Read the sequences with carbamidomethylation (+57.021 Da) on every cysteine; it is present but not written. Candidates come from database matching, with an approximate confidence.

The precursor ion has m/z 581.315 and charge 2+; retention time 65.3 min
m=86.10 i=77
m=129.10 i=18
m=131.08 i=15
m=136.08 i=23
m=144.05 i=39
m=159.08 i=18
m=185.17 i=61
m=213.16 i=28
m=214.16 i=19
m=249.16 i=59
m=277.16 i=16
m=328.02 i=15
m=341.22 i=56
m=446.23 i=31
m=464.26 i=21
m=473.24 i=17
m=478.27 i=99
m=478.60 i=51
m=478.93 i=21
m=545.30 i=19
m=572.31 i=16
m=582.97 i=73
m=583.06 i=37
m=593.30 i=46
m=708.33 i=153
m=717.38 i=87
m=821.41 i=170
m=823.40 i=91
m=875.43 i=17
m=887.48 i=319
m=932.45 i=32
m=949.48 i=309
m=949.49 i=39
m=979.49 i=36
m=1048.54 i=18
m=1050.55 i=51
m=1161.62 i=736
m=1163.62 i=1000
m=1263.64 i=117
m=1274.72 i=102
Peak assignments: precursor+ (1161.62) | y8+ (949.48) | y7+ (821.41) | y6+ (708.33) | imm(L/I) (86.10) | a2+ (185.17) | b3+ (341.22) | y5+ (593.30) | y8-NH3+ (932.45) | b2+ (213.16) | y4+ (464.26) | y9+ (1048.54) | precursor-H2O++ (572.31)
Suggested sequence: IVQIDEAAFR
Assignment confidence: near certain
Competing matches: none in contention
Explained intensity: 42%; Backbone bonds with an ion: 6 of 9; Protein match: 5-methyltetrahydropteroyltriglutamate--homocysteine methyltransferase (metE, A0A5E6UR63); Protein positions: 635-644; Species: Pseudomonas fluorescens; Residues whose order the peaks leave open: A7-R10

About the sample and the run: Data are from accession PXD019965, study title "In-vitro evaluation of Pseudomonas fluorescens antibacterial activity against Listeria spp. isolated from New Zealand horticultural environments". In terms of species, the sample is from Pseudomonas fluorescens. Conditions of this sample: material: cells; medium: BHI broth; time: 24 h growth; extract: whole-cell lysate, tryptic digest. The digest was prepared with trypsin. The experiment used TripleTOF 6600 as its mass spectrometer.